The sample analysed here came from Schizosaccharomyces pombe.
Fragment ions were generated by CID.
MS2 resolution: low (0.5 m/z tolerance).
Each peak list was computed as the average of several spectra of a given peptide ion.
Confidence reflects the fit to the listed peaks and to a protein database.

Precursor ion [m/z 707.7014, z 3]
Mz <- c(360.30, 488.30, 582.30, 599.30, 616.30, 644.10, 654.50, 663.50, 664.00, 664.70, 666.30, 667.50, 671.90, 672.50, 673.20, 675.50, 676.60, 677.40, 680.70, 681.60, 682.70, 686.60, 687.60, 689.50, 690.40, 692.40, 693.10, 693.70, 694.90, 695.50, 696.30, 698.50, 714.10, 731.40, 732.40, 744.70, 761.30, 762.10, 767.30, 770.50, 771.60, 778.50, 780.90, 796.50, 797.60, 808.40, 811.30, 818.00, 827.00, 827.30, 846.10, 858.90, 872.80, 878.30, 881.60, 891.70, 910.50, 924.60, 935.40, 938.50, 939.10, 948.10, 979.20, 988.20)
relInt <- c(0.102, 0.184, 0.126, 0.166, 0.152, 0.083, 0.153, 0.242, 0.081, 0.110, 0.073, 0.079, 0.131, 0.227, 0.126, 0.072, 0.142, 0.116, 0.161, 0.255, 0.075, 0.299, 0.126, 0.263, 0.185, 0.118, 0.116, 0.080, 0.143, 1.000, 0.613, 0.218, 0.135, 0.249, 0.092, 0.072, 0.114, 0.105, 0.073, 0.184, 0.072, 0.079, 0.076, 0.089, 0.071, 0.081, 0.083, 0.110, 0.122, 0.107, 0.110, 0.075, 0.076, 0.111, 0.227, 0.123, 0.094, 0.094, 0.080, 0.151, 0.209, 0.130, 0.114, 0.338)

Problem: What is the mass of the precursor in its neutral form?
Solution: 2120.082 Da. Working: subtract the proton mass 1.00728 from the m/z, then multiply by 3.

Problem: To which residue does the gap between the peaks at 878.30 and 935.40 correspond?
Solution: The spacing of 57.10 matches glycine (G), whose residue mass is 57.02.

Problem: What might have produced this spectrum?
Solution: ILIELLTQM(ox)DGFDQGANVK, probability 99%

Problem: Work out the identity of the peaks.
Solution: 695.50 -> b6; 988.20 -> b18^2; 731.40 -> y7; 663.50 -> y12^2; 881.60 -> b16^2; 770.50 -> y14^2; 488.30 -> y5; 599.30 -> y11^2 or y6-NH3; 616.30 -> y6; 938.50 -> b17^2; 714.10 -> y13^2; 948.10 -> y17^2; 582.30 -> b5; 891.70 -> y16^2; 827.00 -> y15^2; 878.30 -> y8; 846.10 -> b15^2; 360.30 -> y3; 924.60 -> b8; 732.40 -> y7 13C; 796.50 -> b7; 935.40 -> y9; 778.50 -> b7-H2O; 667.50 -> a6

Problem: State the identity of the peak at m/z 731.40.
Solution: The peak at m/z 731.40 is the ion y7, which here means the last 7 residues (DQGANVK), charge 1+.

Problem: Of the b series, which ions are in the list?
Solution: b5, b6, b7, b8, b15, b16, b17 and b18.